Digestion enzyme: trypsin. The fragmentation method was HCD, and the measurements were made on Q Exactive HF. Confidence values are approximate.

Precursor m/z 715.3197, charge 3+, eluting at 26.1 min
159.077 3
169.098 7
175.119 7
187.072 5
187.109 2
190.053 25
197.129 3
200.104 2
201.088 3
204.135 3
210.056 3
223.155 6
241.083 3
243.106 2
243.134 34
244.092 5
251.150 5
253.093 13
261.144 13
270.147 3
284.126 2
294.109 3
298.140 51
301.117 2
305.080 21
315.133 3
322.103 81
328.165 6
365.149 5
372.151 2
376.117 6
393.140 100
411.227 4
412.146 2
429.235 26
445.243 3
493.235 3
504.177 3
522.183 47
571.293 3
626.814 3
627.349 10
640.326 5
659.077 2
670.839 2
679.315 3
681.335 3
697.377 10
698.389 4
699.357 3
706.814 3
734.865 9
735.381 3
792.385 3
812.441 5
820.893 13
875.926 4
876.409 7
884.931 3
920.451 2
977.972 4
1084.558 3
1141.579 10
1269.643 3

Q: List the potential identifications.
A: [Acetyl]-M[Oxidation]DAQGDAGAQGGSQGGPRPSNK
Assignment confidence: 0.99

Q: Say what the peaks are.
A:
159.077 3 ?
169.098 7 ?
175.119 7 ?
187.072 5 ?
187.109 2 ?
190.053 25 b1
197.129 3 ?
200.104 2 internal-AGA
201.088 3 ?
204.135 3 ?
210.056 3 ?
223.155 6 ?
241.083 3 b2-CH4SO
243.106 2 ?
243.134 34 ?
244.092 5 internal-GDA
251.150 5 ?
253.093 13 ?
261.144 13 ?
270.147 3 ?
284.126 2 ?
294.109 3 ?
298.140 51 ?
301.117 2 internal-QGD
305.080 21 b2
315.133 3 internal-DAQ
322.103 81 ?
328.165 6 internal-AGAQ
365.149 5 ?
372.151 2 internal-DAQG
376.117 6 b3
393.140 100 ?
411.227 4 ?
412.146 2 ?
429.235 26 ?
445.243 3 y4
493.235 3 ?
504.177 3 b4
522.183 47 ?
571.293 3 y12^2
626.814 3 y13-NH3^2
627.349 10 ?
640.326 5 ?
659.077 2 ?
670.839 2 y14^2
679.315 3 ?
681.335 3 ?
697.377 10 ?
698.389 4 y6
699.357 3 y15^2
706.814 3 ?
734.865 9 y16^2
735.381 3 ?
792.385 3 y17^2
812.441 5 y8
820.893 13 y18^2
875.926 4 y19-H2O^2
876.409 7 y19-NH3^2
884.931 3 y19^2
920.451 2 y20^2
977.972 4 y21^2
1084.558 3 y11
1141.579 10 y12
1269.643 3 y13

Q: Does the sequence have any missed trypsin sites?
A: None were missed.

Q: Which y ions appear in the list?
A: y4, y6, y8, y11, y12, y13, y14, y15, y16, y17, y18, y19, y20 and y21.